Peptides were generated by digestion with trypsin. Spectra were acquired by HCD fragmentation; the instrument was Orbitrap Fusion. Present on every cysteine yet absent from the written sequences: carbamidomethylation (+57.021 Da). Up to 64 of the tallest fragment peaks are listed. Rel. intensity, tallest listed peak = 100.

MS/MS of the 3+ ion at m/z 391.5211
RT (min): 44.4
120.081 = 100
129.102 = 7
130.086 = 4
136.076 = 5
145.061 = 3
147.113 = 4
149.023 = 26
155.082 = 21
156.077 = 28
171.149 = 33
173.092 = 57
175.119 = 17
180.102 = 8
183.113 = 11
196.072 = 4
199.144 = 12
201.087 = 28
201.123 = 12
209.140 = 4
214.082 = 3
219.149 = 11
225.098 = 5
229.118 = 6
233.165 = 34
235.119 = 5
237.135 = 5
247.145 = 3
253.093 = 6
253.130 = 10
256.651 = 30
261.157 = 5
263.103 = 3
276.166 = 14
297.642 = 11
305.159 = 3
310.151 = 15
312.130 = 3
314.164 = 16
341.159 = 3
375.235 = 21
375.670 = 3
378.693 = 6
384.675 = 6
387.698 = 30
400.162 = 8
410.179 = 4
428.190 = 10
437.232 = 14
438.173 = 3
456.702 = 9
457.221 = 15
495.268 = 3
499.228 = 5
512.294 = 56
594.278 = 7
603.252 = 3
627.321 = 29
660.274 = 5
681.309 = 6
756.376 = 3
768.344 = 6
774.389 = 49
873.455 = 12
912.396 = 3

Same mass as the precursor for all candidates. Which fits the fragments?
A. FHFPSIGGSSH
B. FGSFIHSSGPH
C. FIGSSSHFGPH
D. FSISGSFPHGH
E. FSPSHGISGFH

Answer: C (FIGSSSHFGPH). Matched fragment ions of the b and y series: 1 for A, 3 for B, 14 for C, 5 for D and 1 for E.

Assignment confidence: very high
What each peak is: 156.077: y1, 253.130: y2, 310.151: y3, 457.221: y4, 594.278: y5, 297.642: y5^2, 681.309: y6, 341.159: y6^2, 768.344: y7, 384.675: y7^2, 428.190: y8^2, 912.396: y9, 456.702: y9^2, 261.157: b2, 235.119: y2-H2O, 375.670: y7-H2O^2, 233.165: a2, 312.130: int. SSH, 120.081: F immonium